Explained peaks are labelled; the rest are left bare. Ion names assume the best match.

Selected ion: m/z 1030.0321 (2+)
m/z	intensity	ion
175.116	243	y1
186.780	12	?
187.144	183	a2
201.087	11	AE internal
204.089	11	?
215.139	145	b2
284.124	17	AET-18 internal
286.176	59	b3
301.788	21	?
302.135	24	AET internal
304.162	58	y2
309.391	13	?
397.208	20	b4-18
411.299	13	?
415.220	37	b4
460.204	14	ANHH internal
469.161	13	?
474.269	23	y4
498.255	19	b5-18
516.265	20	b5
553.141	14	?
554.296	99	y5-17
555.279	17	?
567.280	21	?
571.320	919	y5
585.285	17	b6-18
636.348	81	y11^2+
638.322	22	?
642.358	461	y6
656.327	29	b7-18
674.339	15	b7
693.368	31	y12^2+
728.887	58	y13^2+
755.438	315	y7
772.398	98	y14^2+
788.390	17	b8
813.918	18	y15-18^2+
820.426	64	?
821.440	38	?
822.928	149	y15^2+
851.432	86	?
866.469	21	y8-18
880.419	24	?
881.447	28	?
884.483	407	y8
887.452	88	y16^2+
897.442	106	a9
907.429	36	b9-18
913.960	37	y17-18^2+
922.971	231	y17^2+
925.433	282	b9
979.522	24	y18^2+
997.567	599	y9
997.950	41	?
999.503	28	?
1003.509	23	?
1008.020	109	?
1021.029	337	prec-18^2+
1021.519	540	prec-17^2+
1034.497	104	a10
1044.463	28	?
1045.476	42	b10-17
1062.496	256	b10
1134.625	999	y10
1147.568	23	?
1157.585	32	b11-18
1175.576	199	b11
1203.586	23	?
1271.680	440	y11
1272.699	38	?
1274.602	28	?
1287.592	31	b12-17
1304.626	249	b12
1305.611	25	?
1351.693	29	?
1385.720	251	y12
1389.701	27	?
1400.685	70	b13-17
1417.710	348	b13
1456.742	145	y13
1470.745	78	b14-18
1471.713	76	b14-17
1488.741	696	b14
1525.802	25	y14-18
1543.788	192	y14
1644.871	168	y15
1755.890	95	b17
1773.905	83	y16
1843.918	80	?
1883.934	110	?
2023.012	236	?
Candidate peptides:
  TIAETSANHHLELAPGIER	very high, 99%
Mods: none
Precursor mass error: +0.1 ppm
Explained intensity: 89%
Bond coverage: 17 of 18
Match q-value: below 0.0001
Taxon: Sordaria macrospora
Measured neutral mass: 2058.050 Da

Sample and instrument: Origin (species): Sordaria macrospora. Conditions of this sample: strain: R19027 (wild type); genotype: wild type; genome: PRJNA391581; material: mycelium; time: 7 days; medium: BMM liquid medium; method: trypsin digestion, pH 8. Peptides were produced with trypsin as the protease.